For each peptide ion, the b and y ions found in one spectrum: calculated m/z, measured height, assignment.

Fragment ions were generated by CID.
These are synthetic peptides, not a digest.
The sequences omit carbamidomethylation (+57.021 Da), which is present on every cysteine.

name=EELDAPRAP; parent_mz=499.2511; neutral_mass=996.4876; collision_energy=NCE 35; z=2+
[440.262,100] (y_4)
[511.299,31] (y_5)
[626.326,27] (y_6)
[370.208,16] (y_7++)
[487.203,15] (b_4)
[739.410,14] (y_7)
[558.241,10] (b_5)
[187.108,9] (y_2)
[259.092,9] (b_2)
[343.209,7] (y_3)
[372.177,5] (b_3)
[655.293,5] (b_6)
[882.432,3] (b_8)
[811.394,2] (b_7)
[256.153,1] (y_5++)
[868.452,1] (y_8)
$$$$

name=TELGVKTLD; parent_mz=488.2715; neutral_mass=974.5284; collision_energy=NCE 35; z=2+
[745.445,100] (y_7)
[231.098,64] (b_2)
[632.361,55] (y_6)
[476.271,26] (y_4)
[344.182,19] (b_3)
[842.498,16] (b_8)
[500.271,11] (b_5)
[575.340,8] (y_5)
[373.226,7] (y_7++)
[421.753,6] (b_8++)
[729.414,5] (b_7)
[401.203,5] (b_4)
[247.129,2] (y_2)
[628.366,2] (b_6)
[348.177,2] (y_3)
[437.748,1] (y_8++)
[874.488,1] (y_8)
[288.174,1] (y_5++)
[365.211,1] (b_7++)
[314.687,1] (b_6++)
$$$$

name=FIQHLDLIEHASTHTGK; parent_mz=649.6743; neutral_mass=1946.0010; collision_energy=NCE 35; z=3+
[779.902,100] (y_14++)
[843.932,72] (y_15++)
[540.775,51] (y_10++)
[623.833,48] (b_10++)
[630.321,42] (y_6)
[900.474,38] (y_16++)
[900.955,38] (b_16++)
[597.317,38] (y_11++)
[419.712,34] (y_8++)
[711.373,33] (y_13++)
[838.417,29] (y_8)
[701.358,27] (y_7)
[261.160,24] (b_2)
[754.388,22] (b_6)
[484.233,20] (y_9++)
[1109.599,17] (b_9)
[526.277,14] (b_4)
[543.289,13] (y_5)
[639.361,13] (b_5)
[753.391,13] (b_13++)
[659.351,12] (b_11++)
[389.218,12] (b_3)
[967.459,11] (y_9)
[872.444,10] (b_15++)
[980.556,10] (b_8)
[867.472,10] (b_7)
[442.241,9] (y_4)
[490.782,8] (b_8++)
[1080.543,8] (y_10)
[204.134,6] (y_2)
[320.184,6] (b_5++)
[272.148,5] (y_5++)
[305.182,4] (y_3)
[221.624,4] (y_4++)
[1317.695,2] (b_11)
[1421.738,1] (y_13)
[1505.775,1] (b_13)
$$$$

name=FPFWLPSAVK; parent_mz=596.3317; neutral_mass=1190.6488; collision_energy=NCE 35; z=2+
[578.276,100] (b_4)
[522.797,78] (y_9++)
[614.387,76] (y_6)
[501.303,65] (y_5)
[947.535,64] (y_8)
[800.466,61] (y_7)
[474.271,59] (y_8++)
[691.360,36] (b_5)
[392.197,26] (b_3)
[245.128,16] (b_2)
[1045.551,9] (b_9)
[788.413,6] (b_6)
[1044.588,4] (y_9)
[404.250,3] (y_4)
[946.482,3] (b_8)
[246.181,2] (y_2)
[317.218,2] (y_3)
[251.155,2] (y_5++)
[307.697,1] (y_6++)
$$$$

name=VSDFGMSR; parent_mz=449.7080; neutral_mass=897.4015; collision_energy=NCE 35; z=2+
[712.308,100] (y_6)
[799.340,38] (y_7)
[597.281,37] (y_5)
[187.108,25] (b_2)
[302.135,19] (b_3)
[393.191,13] (y_3)
[262.151,10] (y_2)
[637.265,6] (b_6)
[506.225,5] (b_5)
[175.119,4] (y_1)
[356.658,3] (y_6++)
[400.174,3] (y_7++)
[724.297,1] (b_7)
[299.144,1] (y_5++)
[225.610,1] (y_4++)
[450.213,1] (y_4)
$$$$

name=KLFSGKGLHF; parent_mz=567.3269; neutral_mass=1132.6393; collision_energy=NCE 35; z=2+
[484.787,100] (b_9++)
[892.468,17] (y_8)
[503.279,14] (y_9++)
[1005.552,9] (y_9)
[533.308,8] (b_5)
[745.399,8] (y_7)
[446.737,7] (y_8++)
[303.145,7] (y_2)
[831.509,6] (b_8)
[968.568,5] (b_9)
[658.367,5] (y_6)
[473.251,4] (y_4)
[661.403,4] (b_6)
[242.186,3] (b_2)
[166.086,3] (y_1)
[389.255,2] (b_3)
[373.203,2] (y_7++)
[267.158,2] (b_5++)
[416.229,1] (y_3)
[416.258,1] (b_8++)
[301.176,1] (y_5++)
[718.425,1] (b_7)
[601.346,1] (y_5)
[331.205,1] (b_6++)
$$$$

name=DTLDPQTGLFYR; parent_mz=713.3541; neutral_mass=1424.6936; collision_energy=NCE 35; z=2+
[981.515,100] (y_8)
[491.261,44] (y_8++)
[445.193,31] (b_4)
[1096.542,26] (y_9)
[485.251,22] (y_3)
[605.317,16] (y_10++)
[655.356,14] (y_5)
[756.404,13] (y_6)
[941.457,13] (b_9)
[548.775,11] (y_9++)
[338.182,8] (y_2)
[771.352,7] (b_7)
[1088.526,7] (b_10)
[670.304,4] (b_6)
[598.335,4] (y_4)
[217.082,3] (b_2)
[330.166,3] (b_3)
[1251.589,3] (b_11)
[884.462,3] (y_7)
[828.373,3] (b_8)
[1209.626,3] (y_10)
[542.246,1] (b_5)
[442.735,1] (y_7++)
[1310.674,1] (y_11)
$$$$

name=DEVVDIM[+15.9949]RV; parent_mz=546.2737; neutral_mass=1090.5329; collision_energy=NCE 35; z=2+
[487.734,100] (b_8++)
[748.402,81] (y_6)
[649.334,69] (y_5)
[344.145,57] (b_3)
[245.077,51] (b_2)
[443.214,37] (b_4)
[847.471,25] (y_7)
[421.223,23] (y_3)
[424.239,19] (y_7++)
[534.307,19] (y_4)
[671.325,9] (b_6)
[274.187,7] (y_2)
[974.461,7] (b_8)
[325.171,6] (y_5++)
[818.360,5] (b_7)
[374.705,4] (y_6++)
[558.241,3] (b_5)
[267.657,1] (y_4++)
[976.513,1] (y_8)
$$$$

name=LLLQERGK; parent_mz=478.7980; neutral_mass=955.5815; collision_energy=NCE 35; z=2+
[730.421,100] (y_6)
[365.714,87] (y_6++)
[617.337,53] (y_5)
[422.256,39] (y_7++)
[227.175,37] (b_2)
[489.278,24] (y_4)
[360.235,23] (y_3)
[597.361,7] (b_5)
[340.259,6] (b_3)
[753.462,5] (b_6)
[843.505,5] (y_7)
[810.483,4] (b_7)
[468.318,3] (b_4)
[204.134,2] (y_2)
[309.172,1] (y_5++)
[147.113,1] (y_1)
[405.745,1] (b_7++)
[245.143,1] (y_4++)
[377.235,1] (b_6++)
$$$$